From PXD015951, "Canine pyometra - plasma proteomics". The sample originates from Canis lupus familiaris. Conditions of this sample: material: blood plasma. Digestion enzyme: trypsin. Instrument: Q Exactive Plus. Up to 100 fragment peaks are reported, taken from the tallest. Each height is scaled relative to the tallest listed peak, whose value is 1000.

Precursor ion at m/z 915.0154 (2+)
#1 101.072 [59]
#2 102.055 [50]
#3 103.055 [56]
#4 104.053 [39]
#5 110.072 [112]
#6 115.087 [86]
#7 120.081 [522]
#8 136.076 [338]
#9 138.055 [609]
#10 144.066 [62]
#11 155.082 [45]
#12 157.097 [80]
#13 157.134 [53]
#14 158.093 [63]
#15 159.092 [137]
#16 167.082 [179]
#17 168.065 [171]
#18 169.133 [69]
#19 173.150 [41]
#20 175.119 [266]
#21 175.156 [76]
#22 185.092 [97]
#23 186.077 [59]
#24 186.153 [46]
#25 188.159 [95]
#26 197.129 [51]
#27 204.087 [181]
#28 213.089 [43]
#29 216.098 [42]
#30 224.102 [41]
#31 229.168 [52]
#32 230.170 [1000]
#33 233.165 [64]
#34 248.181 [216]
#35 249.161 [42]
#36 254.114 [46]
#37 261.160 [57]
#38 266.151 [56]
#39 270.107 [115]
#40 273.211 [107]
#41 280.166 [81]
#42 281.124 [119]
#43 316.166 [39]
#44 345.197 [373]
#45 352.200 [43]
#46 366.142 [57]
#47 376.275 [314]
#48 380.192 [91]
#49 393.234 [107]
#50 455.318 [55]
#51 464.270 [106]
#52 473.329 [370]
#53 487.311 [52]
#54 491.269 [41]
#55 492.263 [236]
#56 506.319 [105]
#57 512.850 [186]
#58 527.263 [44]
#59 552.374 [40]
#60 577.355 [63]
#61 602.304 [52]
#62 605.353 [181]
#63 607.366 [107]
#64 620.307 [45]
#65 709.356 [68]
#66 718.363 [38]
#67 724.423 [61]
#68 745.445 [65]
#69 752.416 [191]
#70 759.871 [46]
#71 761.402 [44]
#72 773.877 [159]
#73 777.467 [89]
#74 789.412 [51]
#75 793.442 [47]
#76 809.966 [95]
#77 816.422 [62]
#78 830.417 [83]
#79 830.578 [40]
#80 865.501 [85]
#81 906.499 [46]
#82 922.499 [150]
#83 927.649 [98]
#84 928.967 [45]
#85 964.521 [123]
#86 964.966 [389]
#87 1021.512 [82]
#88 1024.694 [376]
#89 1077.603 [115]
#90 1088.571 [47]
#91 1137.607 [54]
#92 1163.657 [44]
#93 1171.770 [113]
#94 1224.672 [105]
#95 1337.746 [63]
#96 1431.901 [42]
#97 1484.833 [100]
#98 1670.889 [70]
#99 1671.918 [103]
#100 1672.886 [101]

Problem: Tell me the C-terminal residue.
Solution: R (arginine).

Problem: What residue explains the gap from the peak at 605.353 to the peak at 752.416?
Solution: gap=147.063; residue=phenylalanine (F); residue mass=147.068

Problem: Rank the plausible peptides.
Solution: [TMT6plex]-DFLFLGTNLQYLR (confidence 0.99)

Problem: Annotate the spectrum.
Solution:
- 101.072: imm Q
- 120.081: imm F
- 136.076: imm Y
- 158.093: y1-NH3
- 175.119: y1
- 230.170: cleaved tag
- 345.197: b1
- 464.270: a2
- 492.263: b2
- 577.355: a3
- 605.353: b3
- 724.423: a4
- 752.416: b4
- 865.501: b5
- 906.499: precursor-NH3²⁺
- 964.521: y8
- 1077.603: y9
- 1137.607: b8
- 1224.672: y10
- 1337.746: y11
- 1484.833: y12

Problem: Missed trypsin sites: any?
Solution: No missed sites.